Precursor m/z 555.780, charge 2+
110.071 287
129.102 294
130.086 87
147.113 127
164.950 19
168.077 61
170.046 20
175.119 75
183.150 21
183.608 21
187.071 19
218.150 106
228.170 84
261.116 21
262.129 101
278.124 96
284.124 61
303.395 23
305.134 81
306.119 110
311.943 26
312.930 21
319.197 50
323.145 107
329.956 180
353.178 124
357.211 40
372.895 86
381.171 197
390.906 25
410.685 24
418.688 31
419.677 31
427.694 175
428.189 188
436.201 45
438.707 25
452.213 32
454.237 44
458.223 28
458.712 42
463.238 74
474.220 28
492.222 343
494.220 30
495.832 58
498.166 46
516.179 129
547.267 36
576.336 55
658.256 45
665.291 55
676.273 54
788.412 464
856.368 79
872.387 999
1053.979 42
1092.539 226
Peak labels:
m/z 147.11: y1 +K
m/z 218.15: y2 +A
m/z 319.20: y3 +T
m/z 576.34: y6 +ASV
m/z 788.41: y8 +PD
m/z 463.24: y9 2+ +H
m/z 323.15: b3 +QGH
m/z 129.10: y1-H2O
m/z 130.09: y1-NH3
m/z 454.24: y9-H2O 2+
m/z 168.08: b2-H2O
m/z 305.13: b3-H2O
m/z 306.12: b3-NH3
m/z 676.27: b7-NH3
m/z 474.22: b10-NH3 2+
m/z 547.27: p-NH3 2+
m/z 284.12: internal PDA
m/z 110.07: imm(H)
Top candidate: QGHPDASVTAK (firm)
Molecular formula: C46H75N15O17
Theoretical neutral mass: 1109.5465 Da
Explained intensity: 35%
From protein: Nascent polypeptide-associated complex subunit alpha, muscle-specific form (Naca, P70670)
Residues: 680-690
Species: Mus musculus
Order not fixed by the main ion series: Q1-G2, P4-D5, A6-V8

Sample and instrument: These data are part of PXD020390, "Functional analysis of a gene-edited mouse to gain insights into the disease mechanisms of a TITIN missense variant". Species of origin: Mus musculus. Experimental condition: material: heart. Proteolytic enzyme: trypsin. Mass spectrometer used: Q Exactive.